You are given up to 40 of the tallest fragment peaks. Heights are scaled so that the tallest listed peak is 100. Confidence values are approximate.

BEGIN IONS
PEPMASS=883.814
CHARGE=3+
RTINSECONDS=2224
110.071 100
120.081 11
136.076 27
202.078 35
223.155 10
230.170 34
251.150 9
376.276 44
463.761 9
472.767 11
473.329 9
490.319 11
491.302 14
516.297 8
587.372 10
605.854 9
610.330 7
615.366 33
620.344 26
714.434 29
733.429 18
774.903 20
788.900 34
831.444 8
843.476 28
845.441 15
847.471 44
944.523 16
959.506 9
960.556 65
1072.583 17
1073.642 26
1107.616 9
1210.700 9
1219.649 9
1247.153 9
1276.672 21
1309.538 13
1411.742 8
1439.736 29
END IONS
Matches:
1. [TMT6plex]-GATGVVETQFGYHIINIEDK[TMT6plex]	very high
Modified residues: a TMT 6/10/11-plex tag on the N-terminus and a TMT 6/10/11-plex tag on K20; Elemental formula: C114[13C]8H191N27[15N]2O36; Theoretical neutral mass: 2648.4216 Da; Explained intensity: 83%; Bonds covered: 16 of 19; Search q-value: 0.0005; Measured neutral mass: 2648.420 Da
Marked peaks: 110.07 [imm(H)], 120.08 [imm(F)], 136.08 [imm(Y)], 223.16 [int HI-28], 230.17 [cleaved tag], 251.15 [int HI], 376.28 [y1], 491.30 [y2], 516.30 [b4], 587.37 [a5], 605.85 [y8^2], 615.37 [b5], 620.34 [y3], 714.43 [b6], 733.43 [y4], 788.90 [b13^2], 843.48 [b7], 845.44 [b14^2], 847.47 [y5], 944.52 [b8], 959.51 [y14-18^2], 960.56 [y6], 1072.58 [b9], 1073.64 [y7], 1210.70 [y8], 1219.65 [b10], 1276.67 [b11], 1411.74 [a12], 1439.74 [b12]

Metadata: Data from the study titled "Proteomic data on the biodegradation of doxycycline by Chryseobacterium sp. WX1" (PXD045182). Biological source: Chryseobacterium sp. P567. Enzyme: trypsin. Note that the data were acquired on Orbitrap Exploris 480 with HCD fragmentation.